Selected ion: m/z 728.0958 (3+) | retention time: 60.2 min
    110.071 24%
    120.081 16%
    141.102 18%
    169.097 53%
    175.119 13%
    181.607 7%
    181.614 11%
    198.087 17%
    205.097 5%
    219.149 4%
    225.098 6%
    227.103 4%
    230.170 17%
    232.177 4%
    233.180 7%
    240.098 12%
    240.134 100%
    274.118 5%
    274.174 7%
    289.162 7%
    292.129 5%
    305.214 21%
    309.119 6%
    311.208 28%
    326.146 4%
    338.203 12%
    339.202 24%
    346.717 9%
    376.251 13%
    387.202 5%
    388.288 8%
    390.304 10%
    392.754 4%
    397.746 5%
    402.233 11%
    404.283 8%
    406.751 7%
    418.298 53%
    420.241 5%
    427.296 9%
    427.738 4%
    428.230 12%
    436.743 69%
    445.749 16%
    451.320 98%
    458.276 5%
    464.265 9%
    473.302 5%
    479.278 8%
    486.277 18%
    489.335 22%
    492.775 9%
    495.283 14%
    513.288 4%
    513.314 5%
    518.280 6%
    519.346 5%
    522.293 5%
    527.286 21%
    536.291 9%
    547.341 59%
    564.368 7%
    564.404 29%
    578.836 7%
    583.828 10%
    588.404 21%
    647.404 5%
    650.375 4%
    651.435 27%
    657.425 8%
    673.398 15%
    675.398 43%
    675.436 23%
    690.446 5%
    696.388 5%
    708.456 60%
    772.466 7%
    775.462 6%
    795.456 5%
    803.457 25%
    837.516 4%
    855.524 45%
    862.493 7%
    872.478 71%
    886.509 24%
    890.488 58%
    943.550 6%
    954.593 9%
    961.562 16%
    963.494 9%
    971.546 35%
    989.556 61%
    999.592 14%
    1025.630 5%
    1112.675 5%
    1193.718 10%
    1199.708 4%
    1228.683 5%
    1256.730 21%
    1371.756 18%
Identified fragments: y_1 451.32, y_2 564.40, y_3 651.44, y_4 708.46, y_5 855.52, y_6 954.59, y_7 1025.63, y_7^2 513.31, y_9 1193.72, b_1 418.30, b_2 547.34, b_3 675.40, b_4 803.46, b_5 890.49, b_6 989.56, b_9 1228.68, y_4-18 690.45, y_5-18 837.52, b_5-18 872.48, b_6-18 971.55, a_1 390.30, a_2 519.35, a_3 647.40, a_4 775.46, a_5 862.49, a_6 961.56, internal PA-28 141.10, internal PA 169.10, internal FG 205.10, internal PAA 240.13, internal FGS-18 274.12, internal FGS 292.13, internal VPAA 339.20, imm F 120.08, whole tag 305.21
What it could be:
1. [TMTpro]-LEQQSVPAAVFGSLK[TMTpro] | confident
Mods: a TMTpro tag on the N-terminus and a TMTpro tag on K15
Chemical formula: C87[13C]14H166N20[15N]4O28
Precursor mass error: +0.1 ppm
Share of listed intensity explained: 58%
Cleavages seen: 13 of 14
Taxon: Homo sapiens

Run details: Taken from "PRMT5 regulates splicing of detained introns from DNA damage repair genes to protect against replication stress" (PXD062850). The origin of the sample is Homo sapiens. Digestion protease: trypsin. Instrument and fragmentation method: Orbitrap Eclipse, HCD.